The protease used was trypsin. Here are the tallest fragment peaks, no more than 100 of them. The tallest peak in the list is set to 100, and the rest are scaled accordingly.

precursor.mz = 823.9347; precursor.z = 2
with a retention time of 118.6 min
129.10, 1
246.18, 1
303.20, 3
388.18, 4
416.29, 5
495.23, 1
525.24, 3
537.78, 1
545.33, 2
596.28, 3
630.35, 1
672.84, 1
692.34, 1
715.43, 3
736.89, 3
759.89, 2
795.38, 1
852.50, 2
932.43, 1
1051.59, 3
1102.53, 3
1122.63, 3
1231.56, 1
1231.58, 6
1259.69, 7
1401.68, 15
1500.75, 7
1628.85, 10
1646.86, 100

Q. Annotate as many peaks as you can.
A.
mz,ion
246.18,y2 +VK
303.20,y3 +G
416.29,y4 +L
545.33,y5 +E
715.43,y7 +GI
852.50,y8 +H
1051.59,y10 +AQ
1122.63,y11 +A
1259.69,y12 +H
630.35,y12^2
759.89,y15^2 +GSD
388.18,b4
525.24,b5 +H
596.28,b6 +A
795.38,b8 +AQ
932.43,b9 +H
495.23,b10^2 +G
1102.53,b11 +I
1231.58,b12 +E
672.84,b13^2 +L
1401.68,b14 +G
1500.75,b15 +V
129.10,y1-H2O
692.34,b14-H2O^2
1646.86,prec

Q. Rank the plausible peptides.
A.
1. KGSDHAAQHGIELGVK (prob. 0.99)

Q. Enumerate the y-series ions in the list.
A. y2, y3, y4, y5, y7, y8, y10, y11, y12 and y15.